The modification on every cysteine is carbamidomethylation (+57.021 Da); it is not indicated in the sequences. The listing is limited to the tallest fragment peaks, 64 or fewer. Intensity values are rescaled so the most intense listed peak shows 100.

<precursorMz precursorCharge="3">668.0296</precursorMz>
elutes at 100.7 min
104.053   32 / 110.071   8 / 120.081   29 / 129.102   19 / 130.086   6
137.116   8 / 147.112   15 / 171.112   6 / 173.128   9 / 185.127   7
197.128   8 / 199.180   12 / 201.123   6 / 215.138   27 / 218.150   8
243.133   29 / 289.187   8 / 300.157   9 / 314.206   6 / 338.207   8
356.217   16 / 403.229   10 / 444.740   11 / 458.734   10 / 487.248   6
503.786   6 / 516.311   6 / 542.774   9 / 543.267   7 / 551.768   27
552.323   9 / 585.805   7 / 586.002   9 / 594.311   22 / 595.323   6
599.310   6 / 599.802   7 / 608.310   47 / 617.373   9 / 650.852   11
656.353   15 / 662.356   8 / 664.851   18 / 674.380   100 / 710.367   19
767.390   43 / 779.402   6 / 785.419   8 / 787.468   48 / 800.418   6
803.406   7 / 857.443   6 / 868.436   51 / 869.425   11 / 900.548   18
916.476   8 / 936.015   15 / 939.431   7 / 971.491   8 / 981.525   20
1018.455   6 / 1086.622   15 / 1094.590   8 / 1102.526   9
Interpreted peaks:
104.053,immonium M
129.102,y_1-H2O
130.086,y_1-NH3
147.112,y_1
171.112,int. LG
197.128,int. TL-H2O
201.123,y_2-NH3
215.138,int. TL
218.150,y_2
243.133,int. EL
289.187,y_3
300.157,int. LGE
338.207,int. ELI-H2O
356.217,int. ELI
403.229,y_4
458.734,b_8(2+)
487.248,b_9(2+)
516.311,y_5
551.768,b_10(2+)
586.002,y_17(3+)
599.310,b_11-H2O(2+)
599.802,b_11-NH3(2+)
608.310,b_11(2+)
662.356,p-NH3(3+)
664.851,b_12(2+)
674.380,y_7
787.468,y_8
800.418,b_15(2+)
857.443,b_16(2+)
900.548,y_9
916.476,b_8
936.015,y_18(2+)
1086.622,y_11
1102.526,b_10
Likeliest peptide: MN(+0.98)GRKQSLGELIGTLNAAK
Assignment confidence: 85%
Lower-ranked matches: MNGRKQ(+0.98)SLGELIGTLNAAK [15%]
Modified residues: deamidation on N2 | Chemical formula: C84H148N26O28S | Calculated monoisotopic mass: 2001.0677 Da | Intensity explained: 60% | Bonds covered: 12 of 18 | Taxon: Homo sapiens | Precursor neutral mass: 2001.067 Da | Stretches of unproven order: G3-L8, G13-T14

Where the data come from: Organism of origin: Homo sapiens. The sample was digested using trypsin. The spectra were recorded with HCD fragmentation.